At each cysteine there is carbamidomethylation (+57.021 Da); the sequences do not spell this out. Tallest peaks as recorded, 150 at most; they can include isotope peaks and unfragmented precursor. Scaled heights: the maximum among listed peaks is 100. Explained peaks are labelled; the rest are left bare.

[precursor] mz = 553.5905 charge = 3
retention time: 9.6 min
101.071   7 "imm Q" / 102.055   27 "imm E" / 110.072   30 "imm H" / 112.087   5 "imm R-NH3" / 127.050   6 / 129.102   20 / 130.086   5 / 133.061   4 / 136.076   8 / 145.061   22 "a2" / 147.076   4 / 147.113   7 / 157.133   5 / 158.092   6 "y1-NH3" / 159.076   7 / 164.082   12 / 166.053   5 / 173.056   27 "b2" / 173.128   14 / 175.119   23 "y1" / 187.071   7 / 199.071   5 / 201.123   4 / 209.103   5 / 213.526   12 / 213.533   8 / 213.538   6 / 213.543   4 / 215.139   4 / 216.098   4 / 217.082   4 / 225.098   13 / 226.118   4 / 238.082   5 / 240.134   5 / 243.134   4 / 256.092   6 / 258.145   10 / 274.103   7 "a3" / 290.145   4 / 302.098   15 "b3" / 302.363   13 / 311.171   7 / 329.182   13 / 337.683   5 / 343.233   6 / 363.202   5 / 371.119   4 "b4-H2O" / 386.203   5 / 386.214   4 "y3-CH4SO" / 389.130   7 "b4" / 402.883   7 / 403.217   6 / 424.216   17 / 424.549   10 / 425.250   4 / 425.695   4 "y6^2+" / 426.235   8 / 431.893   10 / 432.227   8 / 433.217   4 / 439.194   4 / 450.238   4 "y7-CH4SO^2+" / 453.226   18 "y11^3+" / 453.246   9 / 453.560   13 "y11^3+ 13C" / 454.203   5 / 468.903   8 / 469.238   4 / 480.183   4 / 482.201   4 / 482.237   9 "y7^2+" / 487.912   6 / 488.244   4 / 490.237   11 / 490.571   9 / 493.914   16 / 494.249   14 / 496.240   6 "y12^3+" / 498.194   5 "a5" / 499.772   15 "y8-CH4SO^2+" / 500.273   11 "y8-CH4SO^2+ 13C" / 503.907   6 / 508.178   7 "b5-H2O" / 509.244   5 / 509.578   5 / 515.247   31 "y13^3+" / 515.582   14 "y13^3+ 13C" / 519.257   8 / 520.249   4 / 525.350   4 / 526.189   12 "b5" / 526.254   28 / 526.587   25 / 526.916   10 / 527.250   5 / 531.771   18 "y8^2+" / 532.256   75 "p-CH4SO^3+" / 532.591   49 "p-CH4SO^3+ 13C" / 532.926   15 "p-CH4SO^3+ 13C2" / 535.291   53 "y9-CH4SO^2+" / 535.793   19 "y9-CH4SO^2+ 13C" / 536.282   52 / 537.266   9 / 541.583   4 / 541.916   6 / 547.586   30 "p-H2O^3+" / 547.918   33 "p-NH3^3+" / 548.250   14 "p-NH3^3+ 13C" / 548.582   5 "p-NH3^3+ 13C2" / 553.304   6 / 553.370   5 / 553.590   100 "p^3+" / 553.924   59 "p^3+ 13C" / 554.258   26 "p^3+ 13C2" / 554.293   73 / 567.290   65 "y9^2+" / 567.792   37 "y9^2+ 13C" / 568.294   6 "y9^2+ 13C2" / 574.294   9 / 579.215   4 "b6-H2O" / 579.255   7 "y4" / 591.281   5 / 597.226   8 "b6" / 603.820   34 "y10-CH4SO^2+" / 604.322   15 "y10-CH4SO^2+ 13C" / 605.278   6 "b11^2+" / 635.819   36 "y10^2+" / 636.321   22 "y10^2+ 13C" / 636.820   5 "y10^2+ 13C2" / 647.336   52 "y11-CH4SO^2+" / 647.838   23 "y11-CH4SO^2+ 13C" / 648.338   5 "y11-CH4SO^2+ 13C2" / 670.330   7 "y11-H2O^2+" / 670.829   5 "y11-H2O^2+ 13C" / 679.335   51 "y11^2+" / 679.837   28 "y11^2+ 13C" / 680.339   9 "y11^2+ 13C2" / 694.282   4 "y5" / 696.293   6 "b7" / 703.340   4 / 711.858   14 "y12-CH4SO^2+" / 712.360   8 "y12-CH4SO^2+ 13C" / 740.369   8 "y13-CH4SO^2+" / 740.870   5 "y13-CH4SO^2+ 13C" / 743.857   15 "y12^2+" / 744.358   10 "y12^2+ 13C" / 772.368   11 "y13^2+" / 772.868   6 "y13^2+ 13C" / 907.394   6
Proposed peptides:
1. DGESHAVIRDEM[+15.9949]QR (confidence 99%)
Modified residues: oxidation on M12
Calculated mass: 1657.7478 Da
Error: +1.1 ppm
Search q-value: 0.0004
Organism: Legionella pneumophila
Measured neutral mass: 1657.750 Da
Order taken from the database: M12-Q13

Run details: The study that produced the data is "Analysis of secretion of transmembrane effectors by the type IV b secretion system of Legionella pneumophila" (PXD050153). Sample from Legionella pneumophila. Proteins were proteolysed with trypsin. Tandem mass spectra were obtained on Q Exactive by means of HCD fragmentation.